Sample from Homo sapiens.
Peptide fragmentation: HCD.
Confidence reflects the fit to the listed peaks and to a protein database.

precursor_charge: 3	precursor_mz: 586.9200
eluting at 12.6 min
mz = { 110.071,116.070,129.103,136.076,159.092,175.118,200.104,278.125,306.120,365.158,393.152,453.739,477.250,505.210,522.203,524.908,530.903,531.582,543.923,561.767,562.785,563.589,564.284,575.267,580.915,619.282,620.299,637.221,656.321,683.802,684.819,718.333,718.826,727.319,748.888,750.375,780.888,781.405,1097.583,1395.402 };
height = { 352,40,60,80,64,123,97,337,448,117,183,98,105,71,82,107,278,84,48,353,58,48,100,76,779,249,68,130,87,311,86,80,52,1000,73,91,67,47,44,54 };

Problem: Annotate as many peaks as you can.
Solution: y1 +R = 175.118 | y5 = 477.250 | y8++ +RWS = 453.739 | y10++ +SE = 561.767 | y11++ +D = 619.282 | y12++ +E = 683.802 | y13++ +S = 727.319 | y14+++ +H = 530.903 | b3 +(-17.03)-QGH = 306.120 | b4 +S = 393.152 | b5 +E = 522.203 | b6 +D = 637.221 | b9++ +SER = 505.210 | a3 = 278.125 | a4 = 365.158 | p-H2O+++ = 580.915 | imm. H = 110.071 | imm. W = 159.092

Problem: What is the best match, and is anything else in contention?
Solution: (-17.03)-QGHSEDSERWSGSASR
How sure: 99%
Not ruled out: none